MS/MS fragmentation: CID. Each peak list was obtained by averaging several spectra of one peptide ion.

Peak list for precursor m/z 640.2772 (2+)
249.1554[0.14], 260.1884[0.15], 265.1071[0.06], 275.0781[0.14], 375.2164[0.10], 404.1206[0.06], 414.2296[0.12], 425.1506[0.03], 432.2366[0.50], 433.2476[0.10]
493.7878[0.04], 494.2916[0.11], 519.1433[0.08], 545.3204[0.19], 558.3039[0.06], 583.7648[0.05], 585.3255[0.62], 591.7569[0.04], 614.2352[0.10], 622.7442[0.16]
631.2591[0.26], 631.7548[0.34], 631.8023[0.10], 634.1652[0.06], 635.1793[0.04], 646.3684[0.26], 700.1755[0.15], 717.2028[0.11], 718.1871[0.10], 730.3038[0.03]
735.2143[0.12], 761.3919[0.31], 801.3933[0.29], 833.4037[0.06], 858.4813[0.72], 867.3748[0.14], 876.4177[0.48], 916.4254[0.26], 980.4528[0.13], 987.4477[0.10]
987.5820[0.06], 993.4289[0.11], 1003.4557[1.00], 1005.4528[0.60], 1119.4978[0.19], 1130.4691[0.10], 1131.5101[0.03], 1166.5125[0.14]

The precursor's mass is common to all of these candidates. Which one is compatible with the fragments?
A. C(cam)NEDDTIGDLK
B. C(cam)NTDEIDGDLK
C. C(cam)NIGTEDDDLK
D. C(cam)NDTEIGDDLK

A, that is, C(cam)NEDDTIGDLK.

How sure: 99%
Marked peaks:
1005.45	y9+
432.24	y4+
876.42	y8+
631.75	p-NH3++
761.39	y7+
646.37	y6+
631.26	p-H2O++
1119.50	y10+
545.32	y5+
260.19	y2+
275.08	b2+
735.21	b6+
414.23	y4-H2O+
717.20	b6-H2O+
433.25	y4+ isotope
718.19	b6-NH3+
987.45	y9-H2O+
375.22	y3+
519.14	b4+
404.12	b3+
634.17	b5+
635.18	b5+ isotope